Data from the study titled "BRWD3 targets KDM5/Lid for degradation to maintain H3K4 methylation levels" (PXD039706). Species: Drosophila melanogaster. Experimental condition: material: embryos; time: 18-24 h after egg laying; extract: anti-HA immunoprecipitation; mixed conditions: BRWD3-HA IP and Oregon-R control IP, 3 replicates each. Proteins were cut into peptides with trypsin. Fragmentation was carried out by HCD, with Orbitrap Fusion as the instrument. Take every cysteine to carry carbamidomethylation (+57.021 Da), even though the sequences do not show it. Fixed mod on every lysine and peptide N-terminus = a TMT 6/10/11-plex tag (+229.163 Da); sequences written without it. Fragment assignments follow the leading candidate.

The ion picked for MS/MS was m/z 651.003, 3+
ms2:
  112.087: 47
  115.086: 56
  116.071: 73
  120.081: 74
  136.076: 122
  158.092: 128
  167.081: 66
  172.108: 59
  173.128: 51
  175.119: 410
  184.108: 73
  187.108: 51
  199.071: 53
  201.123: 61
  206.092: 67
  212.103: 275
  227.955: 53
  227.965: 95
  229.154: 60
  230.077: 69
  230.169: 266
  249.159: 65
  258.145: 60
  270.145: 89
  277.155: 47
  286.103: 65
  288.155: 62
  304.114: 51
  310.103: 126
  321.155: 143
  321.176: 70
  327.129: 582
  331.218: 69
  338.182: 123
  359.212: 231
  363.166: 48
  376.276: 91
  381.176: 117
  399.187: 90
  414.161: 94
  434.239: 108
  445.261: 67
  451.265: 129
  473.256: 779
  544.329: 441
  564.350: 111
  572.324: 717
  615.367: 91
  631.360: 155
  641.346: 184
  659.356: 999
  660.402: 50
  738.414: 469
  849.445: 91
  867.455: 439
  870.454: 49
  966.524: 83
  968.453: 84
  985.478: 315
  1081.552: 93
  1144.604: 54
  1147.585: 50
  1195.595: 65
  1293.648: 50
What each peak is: y1 +R at 175.119, y2 +Y at 338.182, y3 +L at 451.265, y4 +I at 564.350, y6 +SS at 738.414, y7 +E at 867.455, y8 +V at 966.524, y9 +D at 1081.552, y10 +N at 1195.595, b1 +E at 359.212, b2 +N at 473.256, b3 +V at 572.324, b4 +S at 659.356, b6 +PN at 870.454, b7 +D at 985.478, y1-NH3 at 158.092, y2-NH3 at 321.155, y7-H2O at 849.445, b4-H2O at 641.346, b7-NH3 at 968.453, a1 at 331.218, a2 at 445.261, a3 at 544.329, a4 at 631.360, SI-CO internal at 173.128, PN-CO internal at 184.108, VS internal at 187.108, SI internal at 201.123, PN internal at 212.103, ND internal at 230.077, LY-CO internal at 249.159, SSI-H2O internal at 270.145, LY internal at 277.155, ESS-H2O internal at 286.103, SSI internal at 288.155, ESS internal at 304.114, PND internal at 327.129, SPND internal at 414.161, immonium R-NH3 at 112.087, immonium Y at 136.076, tag ion at 230.169
Suggested sequence: ENVSPNDVESSILYR
How sure: 99%
Chemical formula: C81[13C]4H136N21[15N]O30
Calculated mass: 1949.9897 Da
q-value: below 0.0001
Species: Drosophila melanogaster
Observed mass: 1949.987 Da